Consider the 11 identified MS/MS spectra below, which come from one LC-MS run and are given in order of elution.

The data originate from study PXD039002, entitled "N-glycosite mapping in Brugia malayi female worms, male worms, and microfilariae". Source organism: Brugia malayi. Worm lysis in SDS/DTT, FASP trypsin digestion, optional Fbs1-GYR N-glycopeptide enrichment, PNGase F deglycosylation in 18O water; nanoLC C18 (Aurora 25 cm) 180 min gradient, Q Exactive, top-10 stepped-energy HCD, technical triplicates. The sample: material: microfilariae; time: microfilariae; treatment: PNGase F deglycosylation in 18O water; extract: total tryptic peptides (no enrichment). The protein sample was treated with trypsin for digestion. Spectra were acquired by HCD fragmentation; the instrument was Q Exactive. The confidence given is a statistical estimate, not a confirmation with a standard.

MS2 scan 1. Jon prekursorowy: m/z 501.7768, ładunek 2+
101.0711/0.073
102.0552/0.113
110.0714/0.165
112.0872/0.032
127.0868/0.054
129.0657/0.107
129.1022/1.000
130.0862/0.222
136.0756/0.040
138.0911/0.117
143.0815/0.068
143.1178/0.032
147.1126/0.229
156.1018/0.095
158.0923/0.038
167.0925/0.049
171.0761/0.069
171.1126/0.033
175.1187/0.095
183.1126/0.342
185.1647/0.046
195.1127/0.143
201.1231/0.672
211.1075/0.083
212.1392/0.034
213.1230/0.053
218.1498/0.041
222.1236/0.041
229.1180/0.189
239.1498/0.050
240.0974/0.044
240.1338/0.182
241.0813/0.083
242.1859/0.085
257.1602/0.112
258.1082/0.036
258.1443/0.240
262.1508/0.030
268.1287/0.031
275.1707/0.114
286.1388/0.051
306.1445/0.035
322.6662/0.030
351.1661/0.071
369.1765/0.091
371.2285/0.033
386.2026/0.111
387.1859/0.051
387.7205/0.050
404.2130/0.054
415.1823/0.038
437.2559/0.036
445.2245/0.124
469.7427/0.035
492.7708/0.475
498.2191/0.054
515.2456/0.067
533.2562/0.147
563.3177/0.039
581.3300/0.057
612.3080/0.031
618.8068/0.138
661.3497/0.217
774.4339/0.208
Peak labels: 147.11 = y1, 275.17 = y2, 404.21 = y3, 533.26 = y4, 661.35 = y5, 774.43 = y6, 387.72 = y6²⁺, 437.26 = y7²⁺, 229.12 = b2, 129.10 = y1-H2O, 130.09 = y1-NH3, 257.16 = y2-H2O, 258.14 = y2-NH3, 386.20 = y3-H2O, 387.19 = y3-NH3, 515.25 = y4-H2O, 322.67 = y5-NH3²⁺, 211.11 = b2-H2O, 581.33 = b5-H2O, 102.06 = a1, 201.12 = a2, 492.77 = prec-H2O²⁺, 240.10 = int EQ-H2O, 242.19 = int IK, 258.11 = int EQ, 371.23 = int IKE, 101.07 = imm. Q
Peptide matches:
1. EVIKEEQK (confidence 0.99)
PTMs: none | Theoretical neutral mass: 1001.5393 Da

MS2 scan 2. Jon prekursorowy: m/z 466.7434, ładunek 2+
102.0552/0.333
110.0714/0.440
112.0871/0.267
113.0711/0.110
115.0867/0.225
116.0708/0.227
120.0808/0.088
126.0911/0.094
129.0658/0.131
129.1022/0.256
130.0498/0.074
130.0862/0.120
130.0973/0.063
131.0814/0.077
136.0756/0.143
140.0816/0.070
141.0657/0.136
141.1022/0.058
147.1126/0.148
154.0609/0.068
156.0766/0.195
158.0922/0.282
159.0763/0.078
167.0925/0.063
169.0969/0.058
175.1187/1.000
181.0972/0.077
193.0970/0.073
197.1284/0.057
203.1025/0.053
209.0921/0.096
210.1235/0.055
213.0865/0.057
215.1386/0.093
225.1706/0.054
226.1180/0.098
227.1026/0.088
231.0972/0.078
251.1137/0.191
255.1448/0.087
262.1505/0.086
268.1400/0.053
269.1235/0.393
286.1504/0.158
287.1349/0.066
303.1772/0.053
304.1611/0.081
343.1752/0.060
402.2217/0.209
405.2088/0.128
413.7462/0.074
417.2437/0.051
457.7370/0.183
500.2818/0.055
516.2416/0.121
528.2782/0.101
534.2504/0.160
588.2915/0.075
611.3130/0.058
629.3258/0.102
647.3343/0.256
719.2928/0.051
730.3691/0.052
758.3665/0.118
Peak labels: 175.12 = y1, 304.16 = y2, 405.21 = y3, 534.25 = y4, 647.33 = y5, 402.22 = y6²⁺, 286.15 = b2, 528.28 = b4, 629.33 = b5, 758.37 = b6, 158.09 = y1-NH3, 287.13 = y2-NH3, 516.24 = y4-H2O, 268.14 = b2-H2O, 269.12 = b2-NH3, 611.31 = b5-H2O, 102.06 = a1, 500.28 = a4, 730.37 = a6, 457.74 = prec-H2O²⁺, 203.10 = int ET-CO, 213.09 = int ET-H2O, 231.10 = int ET, 112.09 = imm. R-NH3
Peptide matches:
1. ERIETER (confidence 0.90)
PTMs: none | Theoretical neutral mass: 931.4723 Da

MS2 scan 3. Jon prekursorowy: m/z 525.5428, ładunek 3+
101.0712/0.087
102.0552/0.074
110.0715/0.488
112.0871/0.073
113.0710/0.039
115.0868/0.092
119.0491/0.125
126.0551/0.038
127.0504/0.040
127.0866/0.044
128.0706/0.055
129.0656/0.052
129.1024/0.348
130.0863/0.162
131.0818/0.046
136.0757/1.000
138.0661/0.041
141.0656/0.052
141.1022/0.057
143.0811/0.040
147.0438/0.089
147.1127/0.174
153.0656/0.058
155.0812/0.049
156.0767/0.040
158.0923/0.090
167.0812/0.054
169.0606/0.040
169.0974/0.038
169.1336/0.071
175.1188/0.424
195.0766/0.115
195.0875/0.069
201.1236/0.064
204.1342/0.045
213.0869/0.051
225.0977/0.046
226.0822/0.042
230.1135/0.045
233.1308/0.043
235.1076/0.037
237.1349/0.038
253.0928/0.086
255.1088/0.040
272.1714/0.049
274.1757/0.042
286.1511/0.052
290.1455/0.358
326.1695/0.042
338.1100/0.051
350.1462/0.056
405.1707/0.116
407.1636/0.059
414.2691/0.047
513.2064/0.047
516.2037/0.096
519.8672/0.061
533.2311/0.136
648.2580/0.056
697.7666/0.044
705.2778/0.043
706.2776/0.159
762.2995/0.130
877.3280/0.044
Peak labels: 175.12 = y1, 290.15 = y2, 405.17 = y3, 533.23 = y4, 648.26 = y5, 705.28 = y6, 762.30 = y7, 877.33 = y8, 706.28 = y13²⁺, 513.21 = b4, 407.16 = b7²⁺, 158.09 = y1-NH3, 516.20 = y4-NH3, 697.77 = y13-NH3²⁺, 233.13 = a2, 519.87 = prec-NH3³⁺, 195.09 = int HG, 213.09 = int PD, 225.10 = int DH-CO, 253.09 = int DH, 350.15 = int PDH, 101.07 = imm. Q, 110.07 = imm. H, 112.09 = imm. R-NH3, 136.08 = imm. Y
Peptide matches:
1. YPDHGQDGGDQDDR (confidence 0.99)
PTMs: none | Theoretical neutral mass: 1573.6029 Da | Organism: Brugia malayi

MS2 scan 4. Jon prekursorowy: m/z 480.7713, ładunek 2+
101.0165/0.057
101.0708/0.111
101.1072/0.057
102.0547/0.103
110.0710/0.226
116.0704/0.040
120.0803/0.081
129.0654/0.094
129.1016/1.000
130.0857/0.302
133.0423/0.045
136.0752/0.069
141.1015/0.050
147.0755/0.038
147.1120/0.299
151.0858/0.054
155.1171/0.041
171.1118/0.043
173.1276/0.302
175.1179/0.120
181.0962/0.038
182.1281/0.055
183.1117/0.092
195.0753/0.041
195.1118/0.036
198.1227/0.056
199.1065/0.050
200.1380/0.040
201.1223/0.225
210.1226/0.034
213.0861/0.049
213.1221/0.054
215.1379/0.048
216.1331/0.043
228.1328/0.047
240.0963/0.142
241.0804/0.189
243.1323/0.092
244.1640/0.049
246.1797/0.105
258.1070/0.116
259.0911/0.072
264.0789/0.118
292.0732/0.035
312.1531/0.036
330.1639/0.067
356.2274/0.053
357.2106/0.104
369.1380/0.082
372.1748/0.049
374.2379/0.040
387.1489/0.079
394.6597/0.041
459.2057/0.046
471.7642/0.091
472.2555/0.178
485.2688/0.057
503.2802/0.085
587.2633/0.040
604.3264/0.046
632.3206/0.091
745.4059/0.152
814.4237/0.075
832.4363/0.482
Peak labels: 147.11 = y1, 246.18 = y2, 374.24 = y3, 503.28 = y4, 632.32 = y5, 745.41 = y6, 832.44 = y7, 216.13 = b2, 814.42 = b7, 129.10 = y1-H2O, 130.09 = y1-NH3, 356.23 = y3-H2O, 357.21 = y3-NH3, 485.27 = y4-H2O, 198.12 = b2-H2O, 199.11 = b2-NH3, 101.11 = a1, 471.76 = prec-H2O²⁺, 472.26 = prec-NH3²⁺, 312.15 = int SLE-H2O, 330.16 = int SLE, 369.14 = int EEQ-H2O, 372.17 = int LEE, 387.15 = int EEQ, 459.21 = int SLEE, 101.07 = imm. Q, 102.05 = imm. E
Peptide matches:
1. KSLEEQVK (confidence 0.99)
PTMs: none | Theoretical neutral mass: 959.5288 Da

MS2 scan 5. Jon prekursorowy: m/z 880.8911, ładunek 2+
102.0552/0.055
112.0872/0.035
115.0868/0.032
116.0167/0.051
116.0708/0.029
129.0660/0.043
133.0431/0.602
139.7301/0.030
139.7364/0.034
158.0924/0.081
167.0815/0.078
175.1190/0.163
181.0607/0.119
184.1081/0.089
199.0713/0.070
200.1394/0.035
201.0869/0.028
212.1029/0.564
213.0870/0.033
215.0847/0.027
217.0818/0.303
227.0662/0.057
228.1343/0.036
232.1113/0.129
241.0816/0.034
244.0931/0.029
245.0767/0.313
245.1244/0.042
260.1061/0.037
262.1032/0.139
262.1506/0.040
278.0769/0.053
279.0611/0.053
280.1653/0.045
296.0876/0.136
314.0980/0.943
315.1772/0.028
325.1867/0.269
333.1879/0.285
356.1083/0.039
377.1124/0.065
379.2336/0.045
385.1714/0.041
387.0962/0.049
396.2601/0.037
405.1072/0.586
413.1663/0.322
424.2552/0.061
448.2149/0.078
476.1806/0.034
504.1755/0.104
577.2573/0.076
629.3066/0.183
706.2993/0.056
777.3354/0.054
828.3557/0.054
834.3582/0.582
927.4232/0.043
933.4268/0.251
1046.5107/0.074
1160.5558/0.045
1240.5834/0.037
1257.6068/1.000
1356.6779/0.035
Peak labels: 175.12 = y1, 262.15 = y2, 333.19 = y3, 448.21 = y4, 577.26 = y5, 706.30 = y6, 777.34 = y7, 834.36 = y8, 933.43 = y9, 1046.51 = y10, 1160.56 = y11, 1257.61 = y12, 629.31 = y12²⁺, 1356.68 = y13, 245.08 = b2, 405.11 = b3, 504.18 = b4, 828.36 = b7, 927.42 = b8, 158.09 = y1-NH3, 245.12 = y2-NH3, 315.18 = y3-H2O, 1240.58 = y12-NH3, 227.07 = b2-H2O, 387.10 = b3-H2O, 217.08 = a2, 377.11 = a3, 476.18 = a4, 129.07 = int GA, 184.11 = int PN-CO, 200.14 = int NL-CO, 201.09 = int AE, 212.10 = int PN, 228.13 = int NL, 232.11 = int C(+57.02)V-CO, 260.11 = int C(+57.02)V, 325.19 = int PNL, 424.26 = int VPNL, 102.06 = imm. E, 112.09 = imm. R-NH3, 133.04 = imm. C(cam)
Peptide matches:
1. DEC(+57.02)VPNLVGAEEDASR (confidence 0.99)
PTMs: carbamidomethylation on C3 | Theoretical neutral mass: 1759.7683 Da | Organism: Brugia malayi

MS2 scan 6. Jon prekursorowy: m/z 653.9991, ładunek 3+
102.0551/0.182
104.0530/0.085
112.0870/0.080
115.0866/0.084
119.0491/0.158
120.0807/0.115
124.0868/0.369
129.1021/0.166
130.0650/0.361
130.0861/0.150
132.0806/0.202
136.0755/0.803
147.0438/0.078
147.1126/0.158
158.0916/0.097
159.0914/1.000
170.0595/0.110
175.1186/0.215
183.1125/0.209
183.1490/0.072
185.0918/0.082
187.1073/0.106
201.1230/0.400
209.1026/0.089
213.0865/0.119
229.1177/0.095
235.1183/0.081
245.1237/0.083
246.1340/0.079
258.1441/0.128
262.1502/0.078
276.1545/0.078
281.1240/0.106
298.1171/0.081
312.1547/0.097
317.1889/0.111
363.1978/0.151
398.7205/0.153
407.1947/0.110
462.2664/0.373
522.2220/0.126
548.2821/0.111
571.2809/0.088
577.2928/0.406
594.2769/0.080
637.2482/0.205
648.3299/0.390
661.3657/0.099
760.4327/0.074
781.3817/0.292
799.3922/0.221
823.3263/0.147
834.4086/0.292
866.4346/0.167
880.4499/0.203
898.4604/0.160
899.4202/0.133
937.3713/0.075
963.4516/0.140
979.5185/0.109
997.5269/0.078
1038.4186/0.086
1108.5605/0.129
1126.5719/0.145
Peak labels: 175.12 = y1, 262.15 = y2, 363.20 = y3, 462.27 = y4, 577.29 = y5, 648.33 = y6, 834.41 = y7, 963.45 = y8, 866.43 = y15²⁺, 229.12 = b2, 799.39 = b7, 898.46 = b8, 997.53 = b9, 1126.57 = b10, 158.09 = y1-NH3, 245.12 = y2-NH3, 312.15 = b3-H2O, 781.38 = b7-H2O, 880.45 = b8-H2O, 979.52 = b9-H2O, 1108.56 = b10-H2O, 102.06 = a1, 201.12 = a2, 185.09 = int PD-CO, 213.09 = int PD, 112.09 = imm. R-NH3, 159.09 = imm. W
Peptide matches:
1. EVTTRPDVVEWADVTSR (confidence 0.99)
PTMs: none | Theoretical neutral mass: 1958.9698 Da

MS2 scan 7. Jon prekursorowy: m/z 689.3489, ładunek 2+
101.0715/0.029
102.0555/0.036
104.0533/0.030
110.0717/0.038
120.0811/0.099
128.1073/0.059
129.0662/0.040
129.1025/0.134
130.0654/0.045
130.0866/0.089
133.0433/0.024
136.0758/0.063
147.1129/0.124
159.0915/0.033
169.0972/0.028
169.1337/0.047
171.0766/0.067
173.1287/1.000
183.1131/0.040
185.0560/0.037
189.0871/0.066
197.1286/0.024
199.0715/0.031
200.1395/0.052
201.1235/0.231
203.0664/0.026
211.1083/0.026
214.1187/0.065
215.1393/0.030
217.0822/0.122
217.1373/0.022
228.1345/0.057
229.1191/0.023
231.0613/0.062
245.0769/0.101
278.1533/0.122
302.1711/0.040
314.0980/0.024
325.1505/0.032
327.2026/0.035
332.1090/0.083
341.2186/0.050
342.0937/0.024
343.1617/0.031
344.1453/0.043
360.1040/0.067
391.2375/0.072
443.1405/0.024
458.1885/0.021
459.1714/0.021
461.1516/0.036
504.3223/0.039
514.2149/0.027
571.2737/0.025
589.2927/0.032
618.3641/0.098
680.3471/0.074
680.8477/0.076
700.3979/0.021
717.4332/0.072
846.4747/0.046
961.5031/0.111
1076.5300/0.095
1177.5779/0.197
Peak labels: 147.11 = y1, 278.15 = y2, 391.24 = y3, 504.32 = y4, 618.36 = y5, 717.43 = y6, 846.47 = y7, 961.50 = y8, 1076.53 = y9, 1177.58 = y10, 589.29 = y10²⁺, 201.12 = b2, 302.17 = b3, 129.10 = y1-H2O, 130.09 = y1-NH3, 183.11 = b2-H2O, 514.21 = b5-H2O, 173.13 = a2, 680.35 = prec-H2O²⁺, 189.09 = int TD-CO, 197.13 = int LT-H2O, 199.07 = int TD-H2O, 200.14 = int NL-CO, 203.07 = int DD-CO, 211.11 = int EV-H2O, 214.12 = int VN, 215.14 = int LT, 217.08 = int TD, 228.13 = int NL, 229.12 = int EV, 231.06 = int DD, 245.08 = int DE, 314.10 = int TDD-H2O, 325.15 = int EVN-H2O, 327.20 = int VNL, 332.11 = int TDD, 341.22 = int NLL, 342.09 = int DDE-H2O, 343.16 = int EVN, 344.15 = int DEV, 360.10 = int DDE, 458.19 = int DEVN, 459.17 = int DDEV, 461.15 = int TDDE, 102.06 = imm. E, 104.05 = imm. M, 680.85 = prec-H2O²⁺ iso1
Peptide matches:
1. SLTDDEVNLLMK (confidence 0.99)
PTMs: none | Theoretical neutral mass: 1376.6857 Da | Organism: Brugia malayi

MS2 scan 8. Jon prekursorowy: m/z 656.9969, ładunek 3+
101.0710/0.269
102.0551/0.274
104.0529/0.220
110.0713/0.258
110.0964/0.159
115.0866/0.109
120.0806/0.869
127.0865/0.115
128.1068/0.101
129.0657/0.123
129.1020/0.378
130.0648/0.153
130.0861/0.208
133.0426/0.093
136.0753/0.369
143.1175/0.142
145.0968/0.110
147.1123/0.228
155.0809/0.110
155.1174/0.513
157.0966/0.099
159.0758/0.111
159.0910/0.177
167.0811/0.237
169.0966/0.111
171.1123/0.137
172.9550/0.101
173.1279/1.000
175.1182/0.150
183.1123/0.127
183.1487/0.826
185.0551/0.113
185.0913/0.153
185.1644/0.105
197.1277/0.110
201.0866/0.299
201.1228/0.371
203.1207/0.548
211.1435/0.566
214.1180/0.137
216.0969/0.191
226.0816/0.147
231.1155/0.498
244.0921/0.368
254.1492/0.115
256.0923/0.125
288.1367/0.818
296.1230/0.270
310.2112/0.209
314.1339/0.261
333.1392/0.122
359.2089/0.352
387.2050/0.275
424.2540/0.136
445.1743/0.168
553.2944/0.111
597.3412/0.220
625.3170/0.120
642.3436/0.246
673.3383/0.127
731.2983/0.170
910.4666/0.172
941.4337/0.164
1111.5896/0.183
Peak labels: 333.14 = y3, 642.34 = y6, 231.12 = b2, 288.14 = b3, 387.21 = b4, 597.34 = b6, 910.47 = b9, 201.09 = y2-H2O, 625.32 = y6-NH3, 203.12 = a2, 359.21 = a4, 254.15 = int GVP, 296.12 = int PSE-H2O, 310.21 = int VPL, 314.13 = int PSE, 424.25 = int PLVN, 445.17 = int PSEM, 553.29 = int PLVNE, 101.07 = imm. Q, 102.06 = imm. E, 104.05 = imm. M
Peptide matches:
1. VMGVPLPSEMTGQPLVNEA (confidence 0.90)
PTMs: none | Theoretical neutral mass: 1967.9696 Da

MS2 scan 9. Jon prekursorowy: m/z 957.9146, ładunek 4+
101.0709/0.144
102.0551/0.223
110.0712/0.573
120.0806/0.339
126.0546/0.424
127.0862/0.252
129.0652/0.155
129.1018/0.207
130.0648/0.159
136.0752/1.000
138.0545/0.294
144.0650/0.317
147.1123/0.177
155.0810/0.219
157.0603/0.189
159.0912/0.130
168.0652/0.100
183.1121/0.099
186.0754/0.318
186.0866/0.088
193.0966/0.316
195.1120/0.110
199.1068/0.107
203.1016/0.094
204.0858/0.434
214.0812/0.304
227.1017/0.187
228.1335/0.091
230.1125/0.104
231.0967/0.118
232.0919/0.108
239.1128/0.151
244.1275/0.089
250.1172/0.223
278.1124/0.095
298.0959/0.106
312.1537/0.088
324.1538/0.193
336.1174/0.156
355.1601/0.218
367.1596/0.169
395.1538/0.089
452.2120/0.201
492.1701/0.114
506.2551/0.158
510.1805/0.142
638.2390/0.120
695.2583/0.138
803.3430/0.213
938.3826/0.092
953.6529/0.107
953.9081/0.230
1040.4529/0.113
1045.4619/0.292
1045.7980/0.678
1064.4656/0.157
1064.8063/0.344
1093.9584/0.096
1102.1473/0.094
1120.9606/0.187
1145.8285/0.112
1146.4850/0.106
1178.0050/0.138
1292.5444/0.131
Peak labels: 147.11 = y1, 506.26 = y5, 803.34 = y7, 1120.96 = y19²⁺, 1045.46 = y27³⁺, 1064.47 = y28³⁺, 232.09 = b3, 395.15 = b4, 510.18 = b5, 638.24 = b6, 695.26 = b7, 1292.54 = b23²⁺, 129.10 = y1-H2O, 157.06 = b2-H2O, 214.08 = b3-H2O, 492.17 = b5-H2O, 367.16 = a4, 953.65 = prec-NH3⁴⁺, 324.15 = int PPE, 336.12 = int GYD, 355.16 = int PEQ, 452.21 = int PPEQ, 101.07 = imm. Q, 102.06 = imm. E, 110.07 = imm. H, 120.08 = imm. F, 136.08 = imm. Y, 953.91 = prec-NH3⁴⁺ iso1, 1045.80 = y27³⁺ iso1, 1064.81 = y28³⁺ iso1
Peptide matches:
1. SSGYDQGPPEQVTEIGYFTHTC(+57.02)EDDIVC(+57.02)HNTSGK (confidence 0.90)
PTMs: carbamidomethylation on C22 and carbamidomethylation on C28 | Theoretical neutral mass: 3827.6315 Da | Organism: Brugia malayi

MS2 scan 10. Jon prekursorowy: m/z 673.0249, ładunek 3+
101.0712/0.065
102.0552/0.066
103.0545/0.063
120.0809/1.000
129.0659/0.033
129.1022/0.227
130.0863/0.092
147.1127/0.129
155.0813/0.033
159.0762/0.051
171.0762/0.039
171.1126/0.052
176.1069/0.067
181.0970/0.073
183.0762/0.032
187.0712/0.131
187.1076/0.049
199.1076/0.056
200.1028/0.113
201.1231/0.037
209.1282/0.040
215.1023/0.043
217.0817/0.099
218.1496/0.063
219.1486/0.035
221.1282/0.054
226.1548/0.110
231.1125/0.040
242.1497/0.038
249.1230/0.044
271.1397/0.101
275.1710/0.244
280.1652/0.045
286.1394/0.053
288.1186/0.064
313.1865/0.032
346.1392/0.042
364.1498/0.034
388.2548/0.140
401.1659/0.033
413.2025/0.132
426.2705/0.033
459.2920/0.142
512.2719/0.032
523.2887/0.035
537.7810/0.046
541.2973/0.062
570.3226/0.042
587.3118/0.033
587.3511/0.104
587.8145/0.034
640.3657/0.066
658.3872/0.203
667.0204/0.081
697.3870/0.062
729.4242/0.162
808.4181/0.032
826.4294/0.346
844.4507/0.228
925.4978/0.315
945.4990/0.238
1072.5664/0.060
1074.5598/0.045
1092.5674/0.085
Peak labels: 147.11 = y1, 218.15 = y2, 275.17 = y3, 388.25 = y4, 459.29 = y5, 587.35 = y6, 658.39 = y7, 729.42 = y8, 844.45 = y9, 945.50 = y10, 1092.57 = y11, 226.15 = b2, 426.27 = b4, 541.30 = b5, 640.37 = b6, 697.39 = b7, 826.43 = b8, 925.50 = b9, 1072.57 = b10, 587.31 = b11²⁺, 129.10 = y1-H2O, 130.09 = y1-NH3, 201.12 = y2-NH3, 570.32 = y6-NH3, 1074.56 = y11-H2O, 537.78 = y11-H2O²⁺, 209.13 = b2-NH3, 523.29 = b5-H2O, 808.42 = b8-H2O, 667.02 = prec-H2O³⁺, 129.07 = int GA, 159.08 = int GE-CO, 171.11 = int LG, 181.10 = int PT-H2O, 187.07 = int GE, 187.11 = int VD-CO, 199.11 = int PT, 200.10 = int AQ, 215.10 = int VD, 217.08 = int TD, 221.13 = int FT-CO, 231.11 = int FT-H2O, 242.15 = int ALG, 249.12 = int FT, 271.14 = int AAQ, 286.14 = int VGE, 288.12 = int TDA, 313.19 = int QAL, 346.14 = int FTD-H2O, 364.15 = int FTD, 401.17 = int DVGE, 413.20 = int PTVD, 512.27 = int PTVDV, 101.07 = imm. Q, 102.06 = imm. E, 120.08 = imm. F, 587.81 = b11²⁺ iso1
Peptide matches:
1. KPTVDVGEVFTDAAQALGAK (confidence 0.99)
PTMs: none | Theoretical neutral mass: 2016.0528 Da

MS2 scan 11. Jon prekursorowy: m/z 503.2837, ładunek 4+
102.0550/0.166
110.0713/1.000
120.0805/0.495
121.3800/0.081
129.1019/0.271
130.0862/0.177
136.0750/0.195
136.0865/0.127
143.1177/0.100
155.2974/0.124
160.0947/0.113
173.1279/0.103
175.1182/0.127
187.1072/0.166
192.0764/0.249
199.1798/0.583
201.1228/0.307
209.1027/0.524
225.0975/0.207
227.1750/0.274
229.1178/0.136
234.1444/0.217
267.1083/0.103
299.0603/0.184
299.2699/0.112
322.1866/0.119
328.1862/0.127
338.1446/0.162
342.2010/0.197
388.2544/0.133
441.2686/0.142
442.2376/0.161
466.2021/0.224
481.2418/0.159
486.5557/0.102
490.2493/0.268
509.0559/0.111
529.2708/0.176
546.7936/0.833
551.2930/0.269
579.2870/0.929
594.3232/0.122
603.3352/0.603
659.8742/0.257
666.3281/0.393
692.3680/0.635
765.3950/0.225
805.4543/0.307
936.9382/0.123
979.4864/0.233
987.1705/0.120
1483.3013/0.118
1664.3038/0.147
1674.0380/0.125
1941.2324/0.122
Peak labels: 234.14 = y2, 442.24 = y4, 529.27 = y5, 666.33 = y6, 765.40 = y7, 979.49 = y9, 490.25 = y9²⁺, 546.79 = y10²⁺, 603.34 = y11²⁺, 659.87 = y12²⁺, 209.10 = b2, 338.14 = b3, 466.20 = b5, 579.29 = b6, 692.37 = b7, 805.45 = b8, 129.10 = y1-H2O, 130.09 = y1-NH3, 481.24 = y9-H2O²⁺, 594.32 = y11-H2O²⁺, 551.29 = a6, 199.18 = int IL-CO, 201.12 = int LD-CO, 225.10 = int HS, 227.18 = int IL, 229.12 = int LD, 267.11 = int HE, 328.19 = int LDV, 342.20 = int LLD, 441.27 = int LLDV, 102.06 = imm. E, 110.07 = imm. H
Peptide matches:
1. AHEAGILILLDVVHSHASK (confidence 0.99)
PTMs: none | Theoretical neutral mass: 2009.1058 Da | Organism: Brugia malayi